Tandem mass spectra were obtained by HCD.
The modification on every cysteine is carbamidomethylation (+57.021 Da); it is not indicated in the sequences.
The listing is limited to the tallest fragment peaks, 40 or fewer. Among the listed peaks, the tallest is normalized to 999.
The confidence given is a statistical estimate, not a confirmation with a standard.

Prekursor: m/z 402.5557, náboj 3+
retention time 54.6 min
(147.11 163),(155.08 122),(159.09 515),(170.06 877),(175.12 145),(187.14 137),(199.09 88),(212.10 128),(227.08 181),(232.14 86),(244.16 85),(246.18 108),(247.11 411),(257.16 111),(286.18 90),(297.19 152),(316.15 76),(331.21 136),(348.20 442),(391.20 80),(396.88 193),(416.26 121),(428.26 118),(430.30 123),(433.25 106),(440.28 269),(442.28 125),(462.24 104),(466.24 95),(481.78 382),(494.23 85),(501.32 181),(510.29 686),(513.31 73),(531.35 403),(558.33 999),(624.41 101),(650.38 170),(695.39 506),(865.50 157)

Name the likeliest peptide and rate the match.
WGPGLHGGIVGR
Estimated probability: 0.99

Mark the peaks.
155.08 -> internal-GP, 159.09 -> immonium W, 175.12 -> y1, 212.10 -> internal-GPG, 232.14 -> y2, 331.21 -> y3, 348.20 -> y7++, 396.88 -> parent-NH3+++, 433.25 -> y9++, 462.24 -> internal-PGLHG, 481.78 -> y10++, 501.32 -> y5, 510.29 -> y11++, 558.33 -> y6, 695.39 -> y7, 865.50 -> y9